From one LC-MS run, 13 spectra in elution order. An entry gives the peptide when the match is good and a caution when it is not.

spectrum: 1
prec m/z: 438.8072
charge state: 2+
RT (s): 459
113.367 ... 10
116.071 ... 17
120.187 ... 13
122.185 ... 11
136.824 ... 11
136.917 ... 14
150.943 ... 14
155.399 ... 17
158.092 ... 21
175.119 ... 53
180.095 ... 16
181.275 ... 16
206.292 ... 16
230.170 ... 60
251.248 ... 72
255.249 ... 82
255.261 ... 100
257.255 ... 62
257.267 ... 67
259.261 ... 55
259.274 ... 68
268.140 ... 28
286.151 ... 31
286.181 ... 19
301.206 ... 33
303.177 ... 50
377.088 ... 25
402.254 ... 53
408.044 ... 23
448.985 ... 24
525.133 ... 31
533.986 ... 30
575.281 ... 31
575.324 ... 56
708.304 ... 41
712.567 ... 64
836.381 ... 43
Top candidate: unknown

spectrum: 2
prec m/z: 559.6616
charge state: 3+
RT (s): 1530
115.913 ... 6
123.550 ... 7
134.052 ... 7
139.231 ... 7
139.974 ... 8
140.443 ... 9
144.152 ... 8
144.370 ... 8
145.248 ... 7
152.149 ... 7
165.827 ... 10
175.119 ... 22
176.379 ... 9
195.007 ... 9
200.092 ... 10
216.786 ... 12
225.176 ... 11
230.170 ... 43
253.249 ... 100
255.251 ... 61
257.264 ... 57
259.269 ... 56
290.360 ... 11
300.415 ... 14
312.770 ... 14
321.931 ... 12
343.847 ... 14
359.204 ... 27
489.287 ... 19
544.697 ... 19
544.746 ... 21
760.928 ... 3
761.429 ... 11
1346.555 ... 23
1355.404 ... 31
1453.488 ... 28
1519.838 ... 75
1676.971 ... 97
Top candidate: unknown

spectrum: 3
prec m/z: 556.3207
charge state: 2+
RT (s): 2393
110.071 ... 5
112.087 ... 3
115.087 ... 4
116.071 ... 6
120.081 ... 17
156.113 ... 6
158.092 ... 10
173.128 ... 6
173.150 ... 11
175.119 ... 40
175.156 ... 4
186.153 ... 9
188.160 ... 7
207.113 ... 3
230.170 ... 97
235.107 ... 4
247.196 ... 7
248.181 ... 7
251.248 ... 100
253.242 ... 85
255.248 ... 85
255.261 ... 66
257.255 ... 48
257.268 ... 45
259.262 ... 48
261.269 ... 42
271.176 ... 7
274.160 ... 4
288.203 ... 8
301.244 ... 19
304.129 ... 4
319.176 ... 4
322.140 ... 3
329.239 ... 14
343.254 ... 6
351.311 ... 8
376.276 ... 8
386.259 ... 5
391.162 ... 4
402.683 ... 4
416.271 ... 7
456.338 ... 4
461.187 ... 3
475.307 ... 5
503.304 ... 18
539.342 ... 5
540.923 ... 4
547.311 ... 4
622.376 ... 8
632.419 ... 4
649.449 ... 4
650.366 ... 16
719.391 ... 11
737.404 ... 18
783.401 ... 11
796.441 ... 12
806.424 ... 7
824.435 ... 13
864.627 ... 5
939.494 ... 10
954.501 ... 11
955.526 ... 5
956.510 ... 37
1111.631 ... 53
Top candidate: (+229.16)-VSSFSSIR 0.95
Marked peaks:
- 112.087: R-NH3 immonium
- 120.081: F immonium
- 158.092: y1-NH3
- 175.119: y1
- 230.170: intact tag
- 271.176: y2-NH3
- 288.203: y2
- 301.244: a1
- 329.239: b1
- 416.271: b2
- 475.307: a3
- 503.304: b3
- 547.311: parent-H2O^2
- 622.376: a4
- 650.366: b4
- 719.391: b5-H2O
- 737.404: b5
- 783.401: y7
- 796.441: a6
- 806.424: b6-H2O
- 824.435: b6
- 1111.631: parent

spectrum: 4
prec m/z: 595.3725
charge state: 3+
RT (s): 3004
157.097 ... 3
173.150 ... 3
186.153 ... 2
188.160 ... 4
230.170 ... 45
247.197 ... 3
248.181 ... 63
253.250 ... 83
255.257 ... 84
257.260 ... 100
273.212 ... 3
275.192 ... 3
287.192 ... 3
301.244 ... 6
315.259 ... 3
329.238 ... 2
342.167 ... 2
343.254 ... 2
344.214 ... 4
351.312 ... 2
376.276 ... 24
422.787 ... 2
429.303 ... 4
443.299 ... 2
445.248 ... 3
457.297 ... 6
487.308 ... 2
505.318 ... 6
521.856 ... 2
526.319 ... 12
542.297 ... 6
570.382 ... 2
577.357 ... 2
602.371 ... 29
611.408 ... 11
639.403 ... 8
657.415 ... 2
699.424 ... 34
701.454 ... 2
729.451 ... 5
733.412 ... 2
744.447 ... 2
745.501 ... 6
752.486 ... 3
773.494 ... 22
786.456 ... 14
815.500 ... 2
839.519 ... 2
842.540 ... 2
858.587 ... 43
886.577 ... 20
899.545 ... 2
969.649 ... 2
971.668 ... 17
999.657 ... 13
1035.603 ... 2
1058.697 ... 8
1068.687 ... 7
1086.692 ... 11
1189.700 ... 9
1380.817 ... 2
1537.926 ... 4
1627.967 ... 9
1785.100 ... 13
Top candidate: no peptide assigned

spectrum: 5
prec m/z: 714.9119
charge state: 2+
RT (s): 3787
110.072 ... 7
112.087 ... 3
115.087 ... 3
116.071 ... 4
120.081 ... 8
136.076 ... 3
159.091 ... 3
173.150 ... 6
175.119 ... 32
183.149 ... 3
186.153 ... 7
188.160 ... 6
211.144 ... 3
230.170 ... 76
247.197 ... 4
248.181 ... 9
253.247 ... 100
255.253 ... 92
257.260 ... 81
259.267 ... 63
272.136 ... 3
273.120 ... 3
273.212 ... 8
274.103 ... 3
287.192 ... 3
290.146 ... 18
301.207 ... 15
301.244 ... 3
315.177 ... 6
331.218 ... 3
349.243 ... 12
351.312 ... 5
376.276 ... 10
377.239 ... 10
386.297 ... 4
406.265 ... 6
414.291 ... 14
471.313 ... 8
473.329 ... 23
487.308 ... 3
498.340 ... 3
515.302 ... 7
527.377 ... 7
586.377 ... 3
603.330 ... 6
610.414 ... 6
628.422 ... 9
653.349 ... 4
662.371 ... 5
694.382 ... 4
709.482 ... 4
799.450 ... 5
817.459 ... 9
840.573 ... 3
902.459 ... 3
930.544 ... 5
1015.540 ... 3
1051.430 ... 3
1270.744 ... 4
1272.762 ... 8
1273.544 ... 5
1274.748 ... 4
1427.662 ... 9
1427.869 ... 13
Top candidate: no confident match

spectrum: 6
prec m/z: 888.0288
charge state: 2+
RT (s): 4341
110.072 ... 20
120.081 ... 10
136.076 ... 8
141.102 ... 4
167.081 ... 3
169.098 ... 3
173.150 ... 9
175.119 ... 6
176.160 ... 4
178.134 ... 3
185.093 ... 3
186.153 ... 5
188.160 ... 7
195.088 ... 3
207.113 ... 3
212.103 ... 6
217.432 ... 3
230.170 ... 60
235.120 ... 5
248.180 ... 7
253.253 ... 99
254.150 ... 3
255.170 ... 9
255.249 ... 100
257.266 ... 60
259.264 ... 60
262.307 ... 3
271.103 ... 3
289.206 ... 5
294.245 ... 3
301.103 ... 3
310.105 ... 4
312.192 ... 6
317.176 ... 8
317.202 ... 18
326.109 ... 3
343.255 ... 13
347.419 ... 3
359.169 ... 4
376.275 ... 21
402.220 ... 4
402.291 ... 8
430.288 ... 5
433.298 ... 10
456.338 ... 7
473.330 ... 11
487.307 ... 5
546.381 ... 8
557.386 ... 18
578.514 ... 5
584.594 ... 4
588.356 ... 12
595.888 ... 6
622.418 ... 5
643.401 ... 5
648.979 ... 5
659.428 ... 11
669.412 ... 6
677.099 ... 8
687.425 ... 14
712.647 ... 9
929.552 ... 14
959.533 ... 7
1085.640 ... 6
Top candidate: (+229.16)-SIGTVIEWNLGK(+229.16) 0.98
Marked peaks:
- 230.170: intact tag
- 289.206: a1
- 317.202: b1
- 376.275: y1
- 402.291: a2
- 430.288: b2
- 433.298: y2
- 487.307: b3
- 546.381: y3
- 588.356: b4
- 643.401: y4-NH3
- 659.428: a5
- 669.412: b5-H2O
- 687.425: b5
- 929.552: b7

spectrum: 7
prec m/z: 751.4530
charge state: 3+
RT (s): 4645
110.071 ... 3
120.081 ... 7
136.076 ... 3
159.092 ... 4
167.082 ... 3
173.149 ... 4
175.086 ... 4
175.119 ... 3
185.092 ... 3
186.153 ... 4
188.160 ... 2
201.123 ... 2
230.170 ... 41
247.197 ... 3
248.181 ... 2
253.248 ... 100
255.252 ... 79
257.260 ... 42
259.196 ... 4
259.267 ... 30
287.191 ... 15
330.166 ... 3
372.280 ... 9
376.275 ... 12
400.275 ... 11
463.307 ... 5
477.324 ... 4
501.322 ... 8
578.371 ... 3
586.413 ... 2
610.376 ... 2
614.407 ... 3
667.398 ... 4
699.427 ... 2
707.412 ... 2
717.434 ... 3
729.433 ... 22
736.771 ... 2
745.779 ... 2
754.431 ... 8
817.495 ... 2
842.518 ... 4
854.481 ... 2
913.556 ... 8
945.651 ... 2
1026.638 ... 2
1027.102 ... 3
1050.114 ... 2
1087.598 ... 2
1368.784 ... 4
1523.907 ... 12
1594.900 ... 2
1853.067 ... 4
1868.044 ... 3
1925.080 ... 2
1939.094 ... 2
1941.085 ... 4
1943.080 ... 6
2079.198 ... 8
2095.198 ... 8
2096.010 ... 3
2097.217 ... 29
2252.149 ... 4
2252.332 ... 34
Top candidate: no reliable match

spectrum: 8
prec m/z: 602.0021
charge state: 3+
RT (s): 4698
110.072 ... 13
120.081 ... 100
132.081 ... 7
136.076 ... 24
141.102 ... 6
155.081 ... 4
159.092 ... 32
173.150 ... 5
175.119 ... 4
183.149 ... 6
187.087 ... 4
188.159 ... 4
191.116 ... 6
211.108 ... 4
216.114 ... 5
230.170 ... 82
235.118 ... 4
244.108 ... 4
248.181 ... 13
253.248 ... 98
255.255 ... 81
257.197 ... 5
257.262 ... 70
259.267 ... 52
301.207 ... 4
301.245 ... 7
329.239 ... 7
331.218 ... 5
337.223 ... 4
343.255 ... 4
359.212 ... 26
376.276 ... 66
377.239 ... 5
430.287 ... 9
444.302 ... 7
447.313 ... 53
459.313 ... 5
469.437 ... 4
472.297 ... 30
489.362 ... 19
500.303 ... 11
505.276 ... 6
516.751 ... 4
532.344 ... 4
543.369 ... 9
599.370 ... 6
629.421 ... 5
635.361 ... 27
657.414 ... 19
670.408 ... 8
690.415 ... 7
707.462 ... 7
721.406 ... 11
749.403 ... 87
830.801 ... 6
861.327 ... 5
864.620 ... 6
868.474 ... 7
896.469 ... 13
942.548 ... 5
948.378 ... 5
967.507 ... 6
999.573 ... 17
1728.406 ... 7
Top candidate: (+229.16)-EIYNFAFGWAK(+229.16) 0.99
Marked peaks:
- 120.081: F immonium
- 136.076: Y immonium
- 159.092: W immonium
- 216.114: internal-GW-CO
- 230.170: intact tag
- 244.108: internal-GW
- 331.218: a1
- 359.212: b1
- 376.276: y1
- 430.287: y2-NH3
- 444.302: a2
- 447.313: y2
- 472.297: b2
- 635.361: b3
- 690.415: y4
- 721.406: a4
- 749.403: b4
- 868.474: a5
- 896.469: b5
- 967.507: b6
Further peaks fit a co-eluting peptide: (+229.16)-VTLNIGDGVAFLK(+229.16) (3+, m/z 602.37): y2 489.362, b3 543.369, b4 657.414, y4 707.462, b7 942.548, b8 999.573

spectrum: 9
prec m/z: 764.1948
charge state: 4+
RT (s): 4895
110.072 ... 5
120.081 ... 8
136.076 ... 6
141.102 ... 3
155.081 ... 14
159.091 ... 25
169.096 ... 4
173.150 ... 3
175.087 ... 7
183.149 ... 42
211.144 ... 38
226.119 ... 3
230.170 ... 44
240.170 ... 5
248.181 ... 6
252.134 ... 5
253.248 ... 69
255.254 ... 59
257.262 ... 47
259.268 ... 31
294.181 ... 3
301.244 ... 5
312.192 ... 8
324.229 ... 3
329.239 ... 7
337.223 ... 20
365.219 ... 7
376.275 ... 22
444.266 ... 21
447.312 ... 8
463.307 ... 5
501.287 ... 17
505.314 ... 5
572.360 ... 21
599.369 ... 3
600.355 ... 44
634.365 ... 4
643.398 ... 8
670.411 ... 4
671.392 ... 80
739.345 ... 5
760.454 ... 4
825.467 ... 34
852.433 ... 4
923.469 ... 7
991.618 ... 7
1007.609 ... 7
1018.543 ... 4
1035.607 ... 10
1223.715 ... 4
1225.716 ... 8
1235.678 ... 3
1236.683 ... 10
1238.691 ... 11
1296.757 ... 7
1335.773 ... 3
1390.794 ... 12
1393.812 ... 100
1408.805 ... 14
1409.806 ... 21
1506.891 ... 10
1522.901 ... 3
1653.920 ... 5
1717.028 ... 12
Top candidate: unidentified

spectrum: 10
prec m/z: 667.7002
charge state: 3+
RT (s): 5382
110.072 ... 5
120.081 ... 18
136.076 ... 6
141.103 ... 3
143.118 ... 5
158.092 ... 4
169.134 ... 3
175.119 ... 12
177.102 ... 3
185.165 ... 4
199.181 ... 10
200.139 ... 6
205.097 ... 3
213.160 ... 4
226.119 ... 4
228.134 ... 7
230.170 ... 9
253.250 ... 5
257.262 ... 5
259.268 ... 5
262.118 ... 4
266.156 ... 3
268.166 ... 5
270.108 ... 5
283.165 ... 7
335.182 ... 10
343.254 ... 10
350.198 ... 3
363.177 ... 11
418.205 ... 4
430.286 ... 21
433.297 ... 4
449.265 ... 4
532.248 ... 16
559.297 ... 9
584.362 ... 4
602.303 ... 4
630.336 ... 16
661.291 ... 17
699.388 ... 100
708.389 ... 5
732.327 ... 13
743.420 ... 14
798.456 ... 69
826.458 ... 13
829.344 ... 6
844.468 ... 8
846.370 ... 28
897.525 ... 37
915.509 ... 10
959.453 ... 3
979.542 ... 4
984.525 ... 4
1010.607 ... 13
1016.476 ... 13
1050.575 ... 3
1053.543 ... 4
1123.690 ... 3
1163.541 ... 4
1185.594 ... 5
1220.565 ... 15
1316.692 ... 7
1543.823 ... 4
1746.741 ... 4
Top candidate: (+229.16)-HQRFNSSWVVRAER 0.20 / (+229.16)-IEDGVTSTGQRPQRAR with an M+1 precursor 0.10
Marked peaks, assuming the first:
- 110.072: H immonium
- 120.081: F immonium
- 158.092: y1-NH3
- 175.119: y1
- 230.170: intact tag
- 266.156: y4^2
- 449.265: y7-H2O^2
- 602.303: y10^2
- 798.456: b4
- 915.509: y7
- 984.525: y8-H2O
- 1185.594: y10-H2O

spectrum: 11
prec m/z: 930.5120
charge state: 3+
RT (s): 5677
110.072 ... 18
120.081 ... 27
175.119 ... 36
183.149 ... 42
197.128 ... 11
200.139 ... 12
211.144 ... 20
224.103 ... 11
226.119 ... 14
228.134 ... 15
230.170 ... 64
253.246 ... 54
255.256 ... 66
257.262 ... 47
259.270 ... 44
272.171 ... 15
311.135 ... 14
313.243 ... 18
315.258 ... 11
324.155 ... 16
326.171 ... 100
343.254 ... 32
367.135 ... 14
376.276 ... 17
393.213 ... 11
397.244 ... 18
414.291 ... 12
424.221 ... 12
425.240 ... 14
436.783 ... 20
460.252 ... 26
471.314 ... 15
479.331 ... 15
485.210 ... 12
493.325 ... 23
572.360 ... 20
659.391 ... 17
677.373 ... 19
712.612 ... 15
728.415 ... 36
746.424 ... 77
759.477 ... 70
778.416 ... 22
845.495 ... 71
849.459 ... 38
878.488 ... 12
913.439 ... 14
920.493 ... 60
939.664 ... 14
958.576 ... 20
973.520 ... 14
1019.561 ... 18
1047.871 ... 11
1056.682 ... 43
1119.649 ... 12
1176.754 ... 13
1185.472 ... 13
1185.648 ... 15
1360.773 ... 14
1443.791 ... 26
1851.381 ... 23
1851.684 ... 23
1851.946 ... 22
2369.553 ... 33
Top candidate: unassigned

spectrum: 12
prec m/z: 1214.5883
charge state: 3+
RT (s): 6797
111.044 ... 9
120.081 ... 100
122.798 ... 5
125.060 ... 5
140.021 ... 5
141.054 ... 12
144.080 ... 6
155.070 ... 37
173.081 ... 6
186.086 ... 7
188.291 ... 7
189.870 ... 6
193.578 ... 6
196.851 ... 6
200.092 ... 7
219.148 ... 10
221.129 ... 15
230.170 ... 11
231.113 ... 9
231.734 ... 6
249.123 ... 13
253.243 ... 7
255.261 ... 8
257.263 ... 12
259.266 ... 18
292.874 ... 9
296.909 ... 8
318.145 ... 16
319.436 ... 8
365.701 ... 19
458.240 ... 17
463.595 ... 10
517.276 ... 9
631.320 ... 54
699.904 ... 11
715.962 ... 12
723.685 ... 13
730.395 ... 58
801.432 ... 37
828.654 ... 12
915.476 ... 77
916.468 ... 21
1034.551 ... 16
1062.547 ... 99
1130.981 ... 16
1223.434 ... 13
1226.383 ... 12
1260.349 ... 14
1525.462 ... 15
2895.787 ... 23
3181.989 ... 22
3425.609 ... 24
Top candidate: not identified

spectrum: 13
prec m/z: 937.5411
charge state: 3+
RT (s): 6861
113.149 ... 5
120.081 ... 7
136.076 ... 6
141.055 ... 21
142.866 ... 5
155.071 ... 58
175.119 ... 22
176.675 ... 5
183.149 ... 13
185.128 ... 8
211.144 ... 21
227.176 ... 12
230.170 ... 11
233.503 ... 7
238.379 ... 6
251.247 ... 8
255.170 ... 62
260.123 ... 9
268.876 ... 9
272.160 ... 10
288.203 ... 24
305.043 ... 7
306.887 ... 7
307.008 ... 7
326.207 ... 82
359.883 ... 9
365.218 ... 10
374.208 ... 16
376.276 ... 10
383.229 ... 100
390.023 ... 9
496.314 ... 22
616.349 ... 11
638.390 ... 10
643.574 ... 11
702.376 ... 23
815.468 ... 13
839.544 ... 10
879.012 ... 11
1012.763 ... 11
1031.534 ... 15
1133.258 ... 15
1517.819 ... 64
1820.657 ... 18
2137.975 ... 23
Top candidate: no peptide assigned

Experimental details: Organism: Lathyrus oleraceus subsp. oleraceus. Sample details: material: seed protein isolate. Protease for the digest: trypsin. Acquisition was done on Q Exactive.